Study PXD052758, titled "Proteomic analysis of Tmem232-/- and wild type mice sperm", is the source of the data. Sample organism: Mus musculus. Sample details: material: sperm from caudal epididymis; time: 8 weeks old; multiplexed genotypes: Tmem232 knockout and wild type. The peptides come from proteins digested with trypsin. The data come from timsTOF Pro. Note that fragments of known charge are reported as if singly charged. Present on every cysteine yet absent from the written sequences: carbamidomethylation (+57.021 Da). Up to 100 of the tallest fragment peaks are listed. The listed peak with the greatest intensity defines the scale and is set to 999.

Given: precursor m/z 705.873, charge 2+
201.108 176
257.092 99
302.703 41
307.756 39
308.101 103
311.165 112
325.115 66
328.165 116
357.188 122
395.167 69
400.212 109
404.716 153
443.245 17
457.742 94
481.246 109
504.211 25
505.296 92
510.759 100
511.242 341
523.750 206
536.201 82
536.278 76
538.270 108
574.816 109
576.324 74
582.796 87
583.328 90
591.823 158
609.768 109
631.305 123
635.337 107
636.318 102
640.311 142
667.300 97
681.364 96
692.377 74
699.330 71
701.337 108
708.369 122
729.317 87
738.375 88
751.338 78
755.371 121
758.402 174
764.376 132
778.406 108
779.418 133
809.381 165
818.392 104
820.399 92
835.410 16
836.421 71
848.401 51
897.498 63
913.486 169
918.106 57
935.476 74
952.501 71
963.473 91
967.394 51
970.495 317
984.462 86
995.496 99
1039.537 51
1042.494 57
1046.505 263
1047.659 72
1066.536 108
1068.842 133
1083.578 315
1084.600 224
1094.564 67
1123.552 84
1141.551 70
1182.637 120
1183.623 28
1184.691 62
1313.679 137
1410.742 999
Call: PMVLGHEAAGTVTK [confident, 99%]
PTMs: none | Calculated monoisotopic mass: 1409.7337 Da | Protein: Sorbitol dehydrogenase (Sord, Q64442) | Residues whose order the peaks leave open: T11-K14
Peak annotations:
p: 1410.742
y10: 970.495
y11: 1083.578
b11-18: 1046.505
b11-18(2+): 523.750
a2: 201.108
y8-18: 758.402
y9: 913.486
y12(2+): 591.823
y13: 1313.679
b7: 764.376
y12: 1182.637
b3: 328.165
y11-17: 1066.536
b6: 635.337
y5: 505.296
b10: 963.473
y6: 576.324
a10: 935.476
y10-18: 952.501
GHEA internal: 395.167
b8: 835.410